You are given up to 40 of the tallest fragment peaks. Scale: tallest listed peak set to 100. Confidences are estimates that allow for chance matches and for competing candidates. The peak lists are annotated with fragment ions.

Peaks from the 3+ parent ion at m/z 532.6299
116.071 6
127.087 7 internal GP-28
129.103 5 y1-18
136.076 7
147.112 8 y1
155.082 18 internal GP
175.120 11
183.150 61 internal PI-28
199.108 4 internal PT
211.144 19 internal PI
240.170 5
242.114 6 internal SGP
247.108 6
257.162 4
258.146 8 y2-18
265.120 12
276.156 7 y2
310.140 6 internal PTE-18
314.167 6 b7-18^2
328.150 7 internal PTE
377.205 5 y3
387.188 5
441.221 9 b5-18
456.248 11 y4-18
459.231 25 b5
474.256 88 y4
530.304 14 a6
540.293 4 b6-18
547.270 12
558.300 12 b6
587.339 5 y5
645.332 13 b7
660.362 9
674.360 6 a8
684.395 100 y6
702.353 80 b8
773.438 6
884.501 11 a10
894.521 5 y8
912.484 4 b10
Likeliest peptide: RSGASVSGPIPLPTEK, 99%
Precursor mass error: +0.0 ppm
Share of listed intensity explained: 87%
Bond coverage: 10 of 15
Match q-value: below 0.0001
Source protein: Small ribosomal subunit protein uS10 (rpsJ, P21471)
Taxon: Bacillus subtilis

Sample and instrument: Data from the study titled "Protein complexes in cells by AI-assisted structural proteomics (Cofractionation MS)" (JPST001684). Species of origin: Bacillus subtilis subsp. subtilis str. 168. Conditions of this sample: strain: 168. Enzyme used for proteolysis: trypsin. Instrument used: Q Exactive.